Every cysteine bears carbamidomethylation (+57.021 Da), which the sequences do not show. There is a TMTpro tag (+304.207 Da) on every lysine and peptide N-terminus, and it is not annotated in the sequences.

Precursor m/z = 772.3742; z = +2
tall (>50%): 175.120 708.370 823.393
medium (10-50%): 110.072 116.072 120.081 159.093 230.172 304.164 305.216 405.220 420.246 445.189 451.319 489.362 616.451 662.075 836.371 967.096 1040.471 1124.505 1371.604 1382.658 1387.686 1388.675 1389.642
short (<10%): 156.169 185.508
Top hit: DWDDFGVTER - very high, 99%
PTMs: only the fixed ones; Theoretical neutral mass: 1542.7275 Da; Matched intensity: 57%; Organism: Mus musculus; Precursor neutral mass: 1542.734 Da
Ion assignments:
120.081 imm. F
159.093 imm. W
175.120 y1
304.164 y2
305.216 whole tag
420.246 b1
708.370 y6
823.393 y7
836.371 b4
1040.471 b6
1124.505 y9

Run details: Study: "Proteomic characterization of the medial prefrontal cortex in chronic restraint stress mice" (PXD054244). The analysed material came from Mus musculus. Experimental condition: material: medial prefrontal cortex. For digestion, trypsin was used. These spectra were measured on Orbitrap Fusion Lumos.